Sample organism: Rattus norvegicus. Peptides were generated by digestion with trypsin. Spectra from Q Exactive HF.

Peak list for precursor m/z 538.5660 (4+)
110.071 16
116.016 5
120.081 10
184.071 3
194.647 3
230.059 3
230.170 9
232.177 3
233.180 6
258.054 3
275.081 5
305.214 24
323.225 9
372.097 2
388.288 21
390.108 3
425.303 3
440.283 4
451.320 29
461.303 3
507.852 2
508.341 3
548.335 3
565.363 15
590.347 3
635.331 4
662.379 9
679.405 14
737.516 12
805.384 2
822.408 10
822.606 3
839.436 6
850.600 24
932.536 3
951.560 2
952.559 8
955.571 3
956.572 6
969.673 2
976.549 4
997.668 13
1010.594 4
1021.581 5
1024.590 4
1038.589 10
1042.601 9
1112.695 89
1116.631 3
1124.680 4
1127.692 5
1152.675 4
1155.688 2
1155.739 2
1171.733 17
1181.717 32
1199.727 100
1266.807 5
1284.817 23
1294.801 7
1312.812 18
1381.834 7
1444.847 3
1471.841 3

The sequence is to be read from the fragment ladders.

With m/z 538.5660 and charge 4+, the precursor has a neutral mass of 2150.235 Da.

y series, C-terminal residue first, counted from water plus a proton (19.018):
y1 451.320: +432.302 = K(+304.21)
y2 565.363: +114.043 = N
y3 679.405: +114.042 = N
y4 839.436: +160.031 = C(+57.02)
Beyond the last y ion, up to the whole peptide (MH+): 1311.81 = an unassigned stretch

b series, reading in from the N-terminus, initial value a proton (1.007):
b1 737.516: +736.509 = K(+304.21) with the terminal +304.21
b2 850.600: +113.084 = L/I
b3 997.668: +147.068 = F
b4 1112.695: +115.027 = D
b5 1199.727: +87.032 = S
b6 1312.812: +113.085 = L/I

Assigned peptide (+304.21)-K(+304.21)LFDSIC(+57.02)NNK(+304.21), theoretical mass 2150.234 Da. These steps cannot tell L from I.

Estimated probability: 99%
Annotated peaks:
b5 1199.727
b4 1112.695
b5-H2O 1181.717
y1 451.320
intact tag 305.214
b2 850.600
a6 1284.817
b6 1312.812
a5 1171.733
y2 565.363
y3 679.405
b3 997.668
b1 737.516
F immonium 120.081
y4-NH3 822.408
y3-NH3 662.379
b6-H2O 1294.801
y4 839.436
C(+57.02)N internal 275.081
y2-NH3 548.335
a2 822.606
a3 969.673